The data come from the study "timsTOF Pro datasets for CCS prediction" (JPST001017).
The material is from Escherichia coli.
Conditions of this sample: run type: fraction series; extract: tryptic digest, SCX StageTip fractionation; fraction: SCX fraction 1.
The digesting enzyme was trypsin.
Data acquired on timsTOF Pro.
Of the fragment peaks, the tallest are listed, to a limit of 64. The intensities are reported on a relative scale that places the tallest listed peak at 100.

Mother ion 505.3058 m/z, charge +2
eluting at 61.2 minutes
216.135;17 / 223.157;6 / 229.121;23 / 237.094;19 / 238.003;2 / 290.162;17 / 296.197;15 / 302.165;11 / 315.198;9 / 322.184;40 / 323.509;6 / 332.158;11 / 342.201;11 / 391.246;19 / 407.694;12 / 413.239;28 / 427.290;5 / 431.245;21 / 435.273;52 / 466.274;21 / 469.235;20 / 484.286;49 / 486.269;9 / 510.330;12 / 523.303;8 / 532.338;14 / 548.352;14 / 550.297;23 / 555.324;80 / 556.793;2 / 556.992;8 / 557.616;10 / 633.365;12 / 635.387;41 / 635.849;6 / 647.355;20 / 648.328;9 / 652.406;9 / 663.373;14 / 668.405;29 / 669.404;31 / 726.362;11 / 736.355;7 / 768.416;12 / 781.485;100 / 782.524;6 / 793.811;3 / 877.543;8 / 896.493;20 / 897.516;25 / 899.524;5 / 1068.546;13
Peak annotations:
781.485  y7
555.324  y5
668.405  y6
229.121  b2
391.246  y7^2
342.201  b3
Top hit: IDILIGTHK
How sure: 90%
PTMs: none | Calculated monoisotopic mass: 1008.5968 Da | Bonds covered: 3 of 8 | From protein: Transcription-repair-coupling factor (mfd, P30958) | Position in protein: 704-712